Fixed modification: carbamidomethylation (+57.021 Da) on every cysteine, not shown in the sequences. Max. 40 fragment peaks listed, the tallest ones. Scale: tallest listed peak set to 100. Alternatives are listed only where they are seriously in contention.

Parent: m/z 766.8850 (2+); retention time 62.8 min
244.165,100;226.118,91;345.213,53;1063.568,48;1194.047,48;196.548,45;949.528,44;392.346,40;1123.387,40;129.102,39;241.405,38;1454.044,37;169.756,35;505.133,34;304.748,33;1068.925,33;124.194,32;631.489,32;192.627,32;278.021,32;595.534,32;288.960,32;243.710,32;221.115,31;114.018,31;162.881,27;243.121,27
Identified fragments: 244.165 y2 +PK, 345.213 y3 +T, 949.528 y9, 1063.568 y10 +N, 129.102 y1-18
Best candidate: EDPQNGTYIGLTPK (90%)
Mods: none; Chemical formula: C67H105N17O24; Precursor error: +2.4 ppm; Intensity explained: 26%; Source protein: Lysosome membrane protein 2-like (LOC115592573, A0A671V3F1); Residues: 501-514; Protein's organism: Sparus aurata

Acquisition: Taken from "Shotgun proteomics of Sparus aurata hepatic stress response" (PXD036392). organism=Sparus aurata. Conditions of this sample: material: liver; trial: hypoxia; time: 48 h. The peptides come from proteins digested with trypsin. Acquired on Q Exactive.